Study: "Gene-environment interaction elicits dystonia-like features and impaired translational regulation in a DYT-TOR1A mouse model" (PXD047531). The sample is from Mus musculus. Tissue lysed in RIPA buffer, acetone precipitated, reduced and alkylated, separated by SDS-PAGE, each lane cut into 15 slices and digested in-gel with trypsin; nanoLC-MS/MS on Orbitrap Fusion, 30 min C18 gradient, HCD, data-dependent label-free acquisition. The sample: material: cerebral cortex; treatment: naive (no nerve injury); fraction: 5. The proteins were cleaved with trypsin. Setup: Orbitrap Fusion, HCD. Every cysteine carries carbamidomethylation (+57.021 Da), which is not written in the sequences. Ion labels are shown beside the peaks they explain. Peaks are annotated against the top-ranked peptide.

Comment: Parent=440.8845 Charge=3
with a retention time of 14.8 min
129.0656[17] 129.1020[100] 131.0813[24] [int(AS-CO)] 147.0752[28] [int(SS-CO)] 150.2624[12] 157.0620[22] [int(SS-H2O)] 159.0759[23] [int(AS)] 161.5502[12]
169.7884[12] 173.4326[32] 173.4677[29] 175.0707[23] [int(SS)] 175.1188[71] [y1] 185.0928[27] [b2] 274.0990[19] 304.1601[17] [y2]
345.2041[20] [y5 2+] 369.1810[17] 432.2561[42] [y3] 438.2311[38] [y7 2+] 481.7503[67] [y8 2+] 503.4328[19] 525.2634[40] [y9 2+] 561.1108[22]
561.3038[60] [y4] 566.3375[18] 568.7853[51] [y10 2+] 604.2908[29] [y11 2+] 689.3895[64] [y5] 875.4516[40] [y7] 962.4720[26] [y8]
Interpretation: (ac)-AASSSGEKEKER
Confidence: 0.99
Modifications: acetylation on the N-terminus
Monoisotopic mass: 1319.6317 Da
Precursor mass error: -0.0 ppm
Explained intensity: 70%
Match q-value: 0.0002
Species: Mus musculus